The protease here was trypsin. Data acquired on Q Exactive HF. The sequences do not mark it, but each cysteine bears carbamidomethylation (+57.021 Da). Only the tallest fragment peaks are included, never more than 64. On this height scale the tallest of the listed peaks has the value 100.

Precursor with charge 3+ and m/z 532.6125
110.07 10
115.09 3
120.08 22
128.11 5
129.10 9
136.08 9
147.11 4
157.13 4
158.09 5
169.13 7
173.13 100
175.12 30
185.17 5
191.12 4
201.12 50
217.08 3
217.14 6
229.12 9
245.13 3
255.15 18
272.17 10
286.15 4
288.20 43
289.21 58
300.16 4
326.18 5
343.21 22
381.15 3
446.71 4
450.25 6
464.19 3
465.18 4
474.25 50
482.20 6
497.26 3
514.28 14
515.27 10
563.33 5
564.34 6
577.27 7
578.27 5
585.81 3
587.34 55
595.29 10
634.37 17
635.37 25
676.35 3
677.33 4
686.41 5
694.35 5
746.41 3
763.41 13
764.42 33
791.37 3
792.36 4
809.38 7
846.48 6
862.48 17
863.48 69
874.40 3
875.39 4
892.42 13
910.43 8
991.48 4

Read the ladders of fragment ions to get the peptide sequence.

The uncharged mass of the precursor at m/z 532.6125 (3+) is 1594.816 Da.

The y ladder begins at 19.018 (water plus a proton) and is read from the C-terminus:
y1 175.12: +156.10 = R
y2 272.17: +97.05 = P
y3 343.21: +71.04 = A
y4 474.25: +131.04 = M
y5 587.34: +113.09 = L/I
y6 686.41: +99.07 = V
Going from the last y ion to the whole peptide (MH+): 909.41 = a gap of unknown composition

b ions in order from the N-terminus, measured from a proton (1.007):
b? 381.15: +380.14 = a gap of unknown composition
b? 482.20: +101.05 = T
b? 595.29: +113.09 = L/I
b? 694.35: +99.06 = V
b? 809.38: +115.03 = D
b? 910.43: +101.05 = T

These steps get as far as <gap 380.14>TLVDTVLMAPR, leaving the gaps open. I and L are not distinguished.

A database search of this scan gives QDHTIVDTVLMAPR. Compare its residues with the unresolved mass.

380.14: QDH, 380.144 by calculation
The whole peptide comes to 1594.814 Da, against 1594.816 measured.

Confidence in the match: confident, 99%
Fragment assignments: imm(H) at 110.07, y1-NH3 at 158.09, y1 at 175.12, y4-NH3²⁺ at 229.12, y2-NH3 at 255.15, y2 at 272.17, y3-NH3 at 326.18, y3 at 343.21, b3 at 381.15, b8-H2O²⁺ at 446.71, b4-H2O at 464.19, b4-NH3 at 465.18, y4 at 474.25, b4 at 482.20, b5-H2O at 577.27, y5 at 587.34, b5 at 595.29, b6-H2O at 676.35, b6-NH3 at 677.33, y6 at 686.41, b6 at 694.35, b7-H2O at 791.37, b7-NH3 at 792.36, b7 at 809.38, b8-H2O at 892.42, b8 at 910.43, b9-H2O at 991.48